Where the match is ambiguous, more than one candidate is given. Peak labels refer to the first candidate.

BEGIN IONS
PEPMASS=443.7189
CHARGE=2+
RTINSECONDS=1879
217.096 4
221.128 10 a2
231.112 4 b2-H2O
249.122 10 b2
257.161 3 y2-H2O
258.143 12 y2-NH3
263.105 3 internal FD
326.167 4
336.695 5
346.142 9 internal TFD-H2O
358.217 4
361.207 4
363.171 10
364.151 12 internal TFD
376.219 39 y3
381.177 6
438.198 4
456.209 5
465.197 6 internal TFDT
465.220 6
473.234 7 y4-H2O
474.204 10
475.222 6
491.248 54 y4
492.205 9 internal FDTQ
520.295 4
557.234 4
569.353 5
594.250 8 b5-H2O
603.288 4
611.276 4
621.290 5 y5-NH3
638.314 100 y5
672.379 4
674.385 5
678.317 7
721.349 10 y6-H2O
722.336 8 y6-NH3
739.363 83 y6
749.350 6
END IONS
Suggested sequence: FTFDTQK (confidence 99%)
Mods: none; Molecular formula: C41H59N9O13; Theoretical neutral mass: 885.4232 Da; Error: +0.0 ppm; Order taken from the database: T5-K7

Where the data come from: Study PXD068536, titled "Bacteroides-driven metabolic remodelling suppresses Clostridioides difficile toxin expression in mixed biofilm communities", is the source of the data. In terms of species, the sample is from Phocaeicola dorei CL02T00C15. The study asks how Bacteroides species change Clostridioides difficile toxin expression in mixed biofilms. Proteomics compares Phocaeicola (Bacteroides) dorei biofilms grown alone with biofilms co-cultured with C. difficile, three biological replicates each. Recorded for this sample: strain: CL02T00C15; medium: SAB+ broth. Enzyme used for proteolysis: trypsin. Instrument = timsTOF Pro.